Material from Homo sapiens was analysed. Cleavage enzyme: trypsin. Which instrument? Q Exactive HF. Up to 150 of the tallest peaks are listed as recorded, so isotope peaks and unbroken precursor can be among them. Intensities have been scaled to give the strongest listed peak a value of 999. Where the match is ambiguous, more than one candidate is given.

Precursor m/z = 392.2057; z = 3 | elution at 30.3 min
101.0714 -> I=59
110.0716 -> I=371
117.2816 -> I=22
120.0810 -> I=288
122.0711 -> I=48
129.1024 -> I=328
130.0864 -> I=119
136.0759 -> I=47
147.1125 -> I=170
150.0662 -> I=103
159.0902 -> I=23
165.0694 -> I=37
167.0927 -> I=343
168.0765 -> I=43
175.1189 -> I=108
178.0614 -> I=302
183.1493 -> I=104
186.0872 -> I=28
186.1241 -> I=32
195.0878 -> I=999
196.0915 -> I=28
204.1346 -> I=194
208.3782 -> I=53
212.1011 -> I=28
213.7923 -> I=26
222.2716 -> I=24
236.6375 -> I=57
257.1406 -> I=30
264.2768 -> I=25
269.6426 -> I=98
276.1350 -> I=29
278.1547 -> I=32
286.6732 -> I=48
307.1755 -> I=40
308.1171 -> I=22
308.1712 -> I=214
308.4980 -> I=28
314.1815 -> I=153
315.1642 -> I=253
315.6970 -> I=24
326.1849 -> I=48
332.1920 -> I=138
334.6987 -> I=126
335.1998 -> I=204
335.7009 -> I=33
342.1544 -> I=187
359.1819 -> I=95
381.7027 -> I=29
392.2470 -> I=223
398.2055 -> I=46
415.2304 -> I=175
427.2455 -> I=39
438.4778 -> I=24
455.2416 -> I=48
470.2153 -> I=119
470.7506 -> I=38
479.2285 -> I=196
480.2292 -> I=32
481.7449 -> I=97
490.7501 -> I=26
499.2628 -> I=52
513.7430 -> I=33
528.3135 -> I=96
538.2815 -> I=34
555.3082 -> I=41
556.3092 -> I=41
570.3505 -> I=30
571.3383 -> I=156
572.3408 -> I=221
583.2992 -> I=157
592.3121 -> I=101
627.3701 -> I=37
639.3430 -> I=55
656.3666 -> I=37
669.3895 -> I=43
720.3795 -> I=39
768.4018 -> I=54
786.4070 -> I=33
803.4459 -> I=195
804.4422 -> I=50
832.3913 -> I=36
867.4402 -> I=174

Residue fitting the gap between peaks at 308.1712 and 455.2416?
The residue mass of phenylalanine (F) is 147.0684, which matches the gap of 147.0704.

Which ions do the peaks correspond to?
mz,ion
147.1125,y1 +K
204.1346,y2 +G
332.1920,y3 +Q
479.2285,y4 +M[Oxidation]
592.3121,y5 +L
720.3795,y6 +Q
867.4402,y7 +F
308.1712,b3 +IGH
455.2416,b4 +F
583.2992,b5 +Q
129.1024,y1-18
130.0864,y1-17
186.1241,y2-18
314.1815,y3-18
315.1642,y3-17
415.2304,y4-64
528.3135,y5-64
803.4459,y7-64
427.2455,a4
555.3082,a5
342.1544,internal GHF
470.2153,internal GHFQ
101.0714,immonium Q
110.0716,immonium H
120.0810,immonium F
480.2292,y4 13C
804.4422,y7-64 13C

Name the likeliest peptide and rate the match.
IGHFQLM[Oxidation]QGK
Confidence: firm

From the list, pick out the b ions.
b3, b4 and b5.

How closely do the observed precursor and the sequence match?
Calculated m/z: 392.2061; error: -1.0 ppm.